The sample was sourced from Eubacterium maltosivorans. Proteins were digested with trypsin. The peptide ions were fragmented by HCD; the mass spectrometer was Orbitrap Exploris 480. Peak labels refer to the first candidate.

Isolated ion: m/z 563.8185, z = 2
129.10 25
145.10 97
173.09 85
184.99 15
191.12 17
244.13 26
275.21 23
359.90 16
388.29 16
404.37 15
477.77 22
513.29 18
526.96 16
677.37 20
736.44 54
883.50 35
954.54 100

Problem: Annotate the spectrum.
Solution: 275.21 -> y2, 388.29 -> y3, 736.44 -> y6, 883.50 -> y7, 954.54 -> y8, 477.77 -> y8++, 513.29 -> y9++, 173.09 -> b2, 244.13 -> b3, 129.10 -> y1-H2O, 145.10 -> a2

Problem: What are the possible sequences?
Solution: TAAFNYAIKK (99%)

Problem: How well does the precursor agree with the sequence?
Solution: The mass error is +3.7 ppm, as the calculated m/z is 563.8164.

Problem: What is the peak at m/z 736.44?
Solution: Assignment for m/z 736.44: y6, i.e. the last 6 residues (NYAIKK), charge 1+.